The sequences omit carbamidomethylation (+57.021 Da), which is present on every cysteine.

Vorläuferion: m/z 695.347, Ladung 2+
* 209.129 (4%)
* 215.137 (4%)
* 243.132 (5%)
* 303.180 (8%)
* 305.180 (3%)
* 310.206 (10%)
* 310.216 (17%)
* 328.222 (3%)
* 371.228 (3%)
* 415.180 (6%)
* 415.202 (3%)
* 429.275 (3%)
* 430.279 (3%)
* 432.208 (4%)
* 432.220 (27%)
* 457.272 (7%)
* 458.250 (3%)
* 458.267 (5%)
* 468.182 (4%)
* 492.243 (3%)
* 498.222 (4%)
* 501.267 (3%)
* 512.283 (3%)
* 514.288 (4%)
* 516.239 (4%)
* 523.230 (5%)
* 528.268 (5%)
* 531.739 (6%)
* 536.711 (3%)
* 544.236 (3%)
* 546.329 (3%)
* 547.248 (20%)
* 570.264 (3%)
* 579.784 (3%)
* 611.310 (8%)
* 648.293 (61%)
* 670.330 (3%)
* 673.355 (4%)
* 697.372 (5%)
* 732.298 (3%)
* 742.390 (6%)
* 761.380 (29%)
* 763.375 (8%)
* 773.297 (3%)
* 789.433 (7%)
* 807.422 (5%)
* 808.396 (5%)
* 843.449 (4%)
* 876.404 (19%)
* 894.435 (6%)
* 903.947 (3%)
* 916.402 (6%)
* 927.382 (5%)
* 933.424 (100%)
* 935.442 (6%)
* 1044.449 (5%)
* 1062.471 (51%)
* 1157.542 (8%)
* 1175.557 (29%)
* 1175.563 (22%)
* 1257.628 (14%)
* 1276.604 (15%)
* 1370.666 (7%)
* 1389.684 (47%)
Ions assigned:
303.180	y2 +QR
432.220	y3 +E
547.248	y4 +D
648.293	y5 +T
761.380	y6 +L
876.404	y7 +D
933.424	y8 +G
1062.471	y9 +E
531.739	y9++
1175.557	y10 +L
1276.604	y11 +T
215.137	b2 +IT
328.222	b3 +L
457.272	b4 +E
514.288	b5 +G
742.390	b7 +DL
843.449	b8 +T
916.402	y8-NH3
1044.449	y9-H2O
523.230	y9-NH3++
1157.542	y10-H2O
310.216	b3-H2O
611.310	b6-H2O
1389.684	precursor
243.132	LE internal
415.180	LEGD internal
Putative IDs:
1. ITLEGDLTDEQR (very strong, 99%)
Elemental formula: C57H96N16O24; Intensity explained: 73%; Cleavages seen: 10 of 11; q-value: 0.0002; Protein match: OsmC-related redox protein (CCNA_03093, A0A0H3CDX4); Organism: Caulobacter vibrioides; Specificity: one end was not made by the enzyme; Residues whose order the peaks leave open: Q11-R12

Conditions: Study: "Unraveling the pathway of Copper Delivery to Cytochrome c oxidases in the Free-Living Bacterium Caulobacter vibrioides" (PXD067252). Material from Caulobacter vibrioides NA1000 was analysed. Experimental condition: strain: NA1000; material: whole cells. The proteins were cleaved with trypsin. MS instrument: timsTOF Pro.